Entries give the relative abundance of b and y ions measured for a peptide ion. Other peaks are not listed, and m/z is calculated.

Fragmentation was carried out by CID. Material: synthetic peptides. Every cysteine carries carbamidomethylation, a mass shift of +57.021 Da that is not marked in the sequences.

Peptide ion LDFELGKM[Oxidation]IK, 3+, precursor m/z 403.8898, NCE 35
147.113 2 y1+
204.120 1 y3++
229.118 100 b2+
260.197 1 y2+
268.167 1 y4++
296.678 4 y5++
353.220 47 y6++
376.187 6 b3+
407.232 2 y3+
417.741 1 y7++
475.736 2 b8++
505.229 9 b4+
532.278 1 b9++
535.327 2 y4+
592.349 9 y5+
618.313 1 b5+
675.335 1 b6+
705.433 11 y6+
803.430 1 b7+
834.475 1 y7+
950.465 3 b8+
981.544 1 y8+

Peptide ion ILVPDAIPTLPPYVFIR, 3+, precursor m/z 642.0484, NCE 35
227.175 64 b2+
288.203 1 y2+
326.244 77 b3+
349.205 1 y5++
423.297 1 b4+
435.271 3 y3+
446.258 100 y7++
534.340 2 y4+
538.324 1 b5+
553.324 1 y9++
601.850 5 y10++
609.361 7 b6+
658.392 1 y11++
697.403 2 y5+
722.445 41 b7+
751.424 1 y13++
794.456 20 y6+
891.509 62 y7+
920.545 1 b9+
1004.593 1 y8+
1033.629 3 b10+
1130.682 1 b11+
1202.693 1 y10+

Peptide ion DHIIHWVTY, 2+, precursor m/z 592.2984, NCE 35
182.081 6 y1+
240.134 1 b4++
253.093 14 b2+
283.129 47 y2+
308.664 1 b5++
353.171 1 y5++
366.177 12 b3+
382.197 2 y3+
401.703 20 b6++
451.238 34 b7++
479.261 18 b4+
501.761 100 b8++
534.785 6 y8++
568.277 6 y4+
616.320 17 b5+
705.336 7 y5+
802.399 14 b6+
818.420 8 y6+
901.468 72 b7+
931.504 9 y7+
1002.516 7 b8+
1068.562 1 y8+

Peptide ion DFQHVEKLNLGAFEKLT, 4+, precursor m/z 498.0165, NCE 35
181.126 1 y3++
233.150 1 y2+
245.647 1 y4++
263.103 5 b2+
295.480 1 b7+++
314.148 1 b5++
319.181 58 y5++
333.175 1 b8+++
354.700 13 y6++
361.245 5 y3+
371.189 2 b9+++
378.669 1 b6++
383.211 5 y7++
391.161 1 b3+
408.884 3 b10+++
427.891 39 b11+++
439.753 4 y8++
442.717 11 b7++
451.570 68 b12+++
454.926 1 y12+++
490.287 24 y4+
500.593 1 b13+++
528.220 2 b4+
543.607 2 b14+++
553.316 1 y10++
556.280 4 b9++
586.305 4 b15+++
612.822 8 b10++
617.364 1 y11++
624.000 16 b16+++
627.289 4 b5+
637.356 46 y5+
641.333 49 b11++
676.852 100 b12++
681.885 1 y12++
708.393 16 y6+
731.419 1 y13++
750.386 3 b13++
756.331 7 b6+
765.414 3 y7+
799.949 1 y14++
814.907 3 b14++
878.954 6 b15++
884.426 1 b7+
935.497 1 b16++
937.512 1 y16++
997.510 1 b8+
1111.553 1 b9+

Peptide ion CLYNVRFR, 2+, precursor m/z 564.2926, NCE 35
175.119 39 y1+
274.122 85 b2+
289.182 2 y4++
322.187 75 y2+
346.204 16 y5++
403.703 6 b6++
427.735 55 y6++
437.185 70 b3+
477.237 8 b7++
478.288 27 y3+
484.277 31 y7++
551.228 21 b4+
577.357 18 y4+
650.297 19 b5+
691.400 39 y5+
806.398 86 b6+
854.463 67 y6+
953.466 100 b7+
967.547 4 y7+

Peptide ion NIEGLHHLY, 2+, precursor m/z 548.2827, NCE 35
182.081 22 y1+
228.134 19 b2+
285.145 1 y4++
295.165 10 y2+
357.177 10 b3+
370.198 3 y6++
401.204 14 b7++
414.198 7 b4+
432.224 14 y3+
434.719 27 y7++
457.746 100 b8++
491.261 9 y8++
527.282 1 b5+
569.283 14 y4+
664.341 7 b6+
682.367 4 y5+
739.389 31 y6+
801.400 25 b7+
868.431 61 y7+
914.484 40 b8+
981.515 1 y8+

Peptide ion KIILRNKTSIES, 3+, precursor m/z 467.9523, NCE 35
235.092 3 y2+
242.186 1 b2+
312.731 1 b5++
355.270 1 b3+
369.753 1 b6++
389.701 2 y7++
435.209 1 y4+
468.354 1 b4+
484.324 2 b8++
524.293 6 y9++
536.256 1 y5+
584.382 28 b10++
624.456 1 b5+
637.377 100 y11++
648.904 59 b11++
664.351 1 y6+
738.498 1 b6+
778.394 1 y7+
866.593 1 b7+
934.495 1 y8+
967.641 1 b8+
1047.579 1 y9+
1054.673 1 b9+
1160.663 1 y10+
1167.757 1 b10+

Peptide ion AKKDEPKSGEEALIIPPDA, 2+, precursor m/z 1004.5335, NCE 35
302.135 5 y3+
328.234 3 b3+
399.187 70 y4+
443.261 2 b4+
471.256 1 b9++
512.271 8 y5+
572.304 4 b5+
600.299 1 b11++
625.356 1 y6+
669.357 1 b6+
670.359 1 y13++
692.359 3 b13++
738.440 2 y7+
748.901 9 b14++
783.406 3 y15++
797.452 7 b7+
805.443 32 b15++
840.920 1 y16++
853.970 9 b16++
884.484 1 b8+
902.496 1 b17++
904.967 3 y17++
941.505 3 b9+
960.010 53 b18++
969.015 8 y18++
1070.548 1 b10+
1199.590 1 b11+
1211.615 1 y12+
1270.627 3 b12+
1339.710 1 y13+
1383.711 3 b13+
1436.763 3 y14+
1496.796 14 b14+
1565.806 2 y15+
1609.880 100 b15+
1680.833 1 y16+
1706.932 1 b16+

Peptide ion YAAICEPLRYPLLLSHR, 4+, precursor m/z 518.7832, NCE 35
156.593 1 y2++
171.436 1 y4+++
175.119 2 y1+
200.109 1 y3++
209.131 1 y5+++
235.108 55 b2+
256.651 6 y4++
279.176 1 y7+++
306.145 16 b3+
312.178 4 y2+
313.193 8 y5++
385.565 1 y9+++
399.210 28 y3+
418.261 5 y7++
419.229 7 b4+
423.259 1 y10+++
455.610 7 y11+++
498.624 5 y12+++
499.793 9 y8++
512.294 28 y4+
537.774 4 b9++
551.968 100 y13+++
577.843 2 y9++
579.260 3 b5+
619.305 15 b10++
625.378 15 y5+
633.338 3 b16+++
634.385 3 y10++
667.832 5 b11++
682.912 34 y11++
708.302 2 b6+
724.374 39 b12++
738.462 3 y6+
747.433 20 y12++
780.916 27 b13++
805.355 1 b7+
827.448 43 y13++
835.515 3 y7+
837.458 2 b14++
880.974 1 b15++
918.439 1 b8+
919.509 1 y15++
949.503 1 b16++
998.578 1 y8+
1074.540 1 b9+
1154.679 1 y9+
1237.603 1 b10+
1447.740 1 b12+

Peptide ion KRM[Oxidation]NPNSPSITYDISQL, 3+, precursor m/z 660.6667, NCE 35
260.160 3 y2+
273.644 1 b4++
285.203 1 b2+
322.171 1 b5++
347.193 5 y3+
379.192 1 b6++
422.708 1 b7++
432.239 1 b3+
460.277 1 y4+
471.235 1 b8++
546.282 3 b4+
571.293 11 b10++
575.304 2 y5+
621.817 6 b11++
643.334 8 b5+
703.348 9 b12++
738.367 1 y6+
757.377 1 b6+
760.862 47 b13++
817.404 100 b14++
839.415 3 y7+
844.409 1 b7+
860.920 40 b15++
924.949 73 b16++
941.462 1 b8+
952.499 1 y8+
1028.494 1 b9+
1039.531 1 y9+
1136.583 1 y10+
1223.615 1 y11+
1434.711 1 y13+

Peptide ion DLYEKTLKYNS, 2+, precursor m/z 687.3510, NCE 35
220.093 5 y2+
229.118 13 b2+
312.671 1 y5++
325.163 1 b5++
363.195 1 y6++
383.156 13 y3+
392.182 21 b3+
427.243 5 y7++
432.229 1 b7++
491.764 4 y8++
496.277 1 b8++
511.251 42 y4+
521.224 35 b4+
573.295 100 y9++
577.808 20 b9++
624.335 25 y5+
629.838 92 y10++
634.830 39 b10++
649.319 17 b5+
725.383 59 y6+
750.367 20 b6+
853.478 62 y7+
863.451 44 b7+
982.520 42 y8+
991.546 38 b8+
1145.584 20 y9+
1154.609 28 b9+
1268.652 1 b10+